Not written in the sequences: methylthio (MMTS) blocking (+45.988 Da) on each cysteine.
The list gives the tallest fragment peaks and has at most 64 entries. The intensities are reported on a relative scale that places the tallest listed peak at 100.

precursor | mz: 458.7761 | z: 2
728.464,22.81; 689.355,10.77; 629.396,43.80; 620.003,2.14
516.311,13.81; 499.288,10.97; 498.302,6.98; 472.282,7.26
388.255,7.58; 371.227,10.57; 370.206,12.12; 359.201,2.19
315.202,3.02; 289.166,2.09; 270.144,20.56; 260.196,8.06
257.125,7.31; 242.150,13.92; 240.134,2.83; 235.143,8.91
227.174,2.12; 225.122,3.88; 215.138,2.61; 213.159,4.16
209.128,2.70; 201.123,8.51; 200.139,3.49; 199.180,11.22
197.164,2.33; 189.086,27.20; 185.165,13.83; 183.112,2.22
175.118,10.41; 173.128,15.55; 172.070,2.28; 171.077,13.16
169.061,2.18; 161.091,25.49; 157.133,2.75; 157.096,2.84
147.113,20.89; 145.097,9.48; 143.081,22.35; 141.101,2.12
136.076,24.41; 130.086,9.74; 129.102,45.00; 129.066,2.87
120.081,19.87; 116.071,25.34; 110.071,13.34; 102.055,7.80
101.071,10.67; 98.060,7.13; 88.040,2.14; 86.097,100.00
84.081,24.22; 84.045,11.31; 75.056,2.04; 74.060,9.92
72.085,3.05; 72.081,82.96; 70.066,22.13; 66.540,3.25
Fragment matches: 147.113 (y1 +K), 260.196 (y2 +L), 388.255 (y3 +Q), 516.311 (y4 +Q), 629.396 (y5 +L), 315.202 (y5^2+), 728.464 (y6 +V), 189.086 (b2 +ST), 129.102 (y1-H2O), 130.086 (y1-NH3), 371.227 (y3-NH3), 498.302 (y4-H2O), 499.288 (y4-NH3), 171.077 (b2-H2O), 270.144 (b3-H2O), 161.091 (a2), 173.128 (TV-CO internal), 183.112 (TV-H2O internal), 185.165 (VL-CO internal), 201.123 (TV internal), 213.159 (VL internal), 242.150 (LQ internal), 257.125 (QQ internal), 370.206 (LQQ internal), 72.081 (Imm-V), 74.060 (Imm-T), 84.045 (Imm-Q-NH3), 84.081 (Imm-K-NH3), 86.097 (Imm-L/I), 101.071 (Imm-Q)
Top hit: STVLQQLK - near certain, 99%
Mods: none | Elemental formula: C40H73N11O13 | Monoisotopic mass: 915.5389 Da | Cleavages seen: 6 of 7 | Source protein: Guanine nucleotide-binding protein alpha-2 subunit (GPA2, P10823) | Precursor neutral mass: 915.538 Da

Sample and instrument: Sampled organism(s): Saccharomyces cerevisiae. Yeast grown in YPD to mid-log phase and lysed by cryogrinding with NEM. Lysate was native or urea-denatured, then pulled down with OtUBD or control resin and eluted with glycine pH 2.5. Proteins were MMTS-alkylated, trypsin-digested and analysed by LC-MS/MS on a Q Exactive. Sample conditions: material: whole cell lysate, affinity pulldown eluate; medium: YPD; time: mid-exponential phase. Protease for the digest: trypsin. Data acquired on Q Exactive.